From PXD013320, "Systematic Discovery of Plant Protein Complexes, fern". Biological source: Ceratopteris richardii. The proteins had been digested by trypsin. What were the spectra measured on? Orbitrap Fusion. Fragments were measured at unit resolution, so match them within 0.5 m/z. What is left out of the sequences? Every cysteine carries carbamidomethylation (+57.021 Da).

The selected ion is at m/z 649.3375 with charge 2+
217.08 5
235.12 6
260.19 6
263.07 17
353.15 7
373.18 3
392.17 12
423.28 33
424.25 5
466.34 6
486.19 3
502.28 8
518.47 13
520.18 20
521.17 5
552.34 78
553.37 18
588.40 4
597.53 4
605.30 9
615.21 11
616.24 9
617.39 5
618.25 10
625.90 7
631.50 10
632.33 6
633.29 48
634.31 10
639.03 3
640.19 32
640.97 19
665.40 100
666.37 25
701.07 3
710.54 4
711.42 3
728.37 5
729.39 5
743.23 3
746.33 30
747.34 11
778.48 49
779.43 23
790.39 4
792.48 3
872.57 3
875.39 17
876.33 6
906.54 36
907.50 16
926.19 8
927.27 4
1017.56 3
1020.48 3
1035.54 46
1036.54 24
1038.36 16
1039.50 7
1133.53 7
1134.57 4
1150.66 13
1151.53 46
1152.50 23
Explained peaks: 260.19: y2+ +IK; 423.28: y3+ +Y; 552.34: y4+ +E; 665.40: y5+ +I; 778.48: y6+ +I; 906.54: y7+ +Q; 1035.54: y8+ +E; 518.47: y8++; 1150.66: y9+ +D; 263.07: b2+ +FD; 392.17: b3+ +E; 520.18: b4+ +Q; 633.29: b5+ +I; 746.33: b6+ +I; 875.39: b7+ +E; 1038.36: b8+ +Y; 1151.53: b9+ +I; 1017.56: y8-H2O+; 502.28: b4-H2O+; 615.21: b5-H2O+; 728.37: b6-H2O+; 729.39: b6-NH3+; 1020.48: b8-H2O+; 235.12: a2+; 605.30: a5+; 640.19: p-H2O++; 424.25: y3+ isotope; 521.17: b4+ isotope; 553.37: y4+ isotope; 634.31: b5+ isotope; 666.37: y5+ isotope; 747.34: b6+ isotope; 779.43: y6+ isotope; 876.33: b7+ isotope; 907.50: y7+ isotope; 1036.54: y8+ isotope; 1039.50: b8+ isotope; 1152.50: b9+ isotope
Possible peptides:
1. FDEQIIEYIK (prob. 99%)
Modifications: none
Molecular formula: C61H92N12O19
Calculated monoisotopic mass: 1296.6602 Da
Precursor error: +0.2 ppm
Cleavages seen: 9 of 9
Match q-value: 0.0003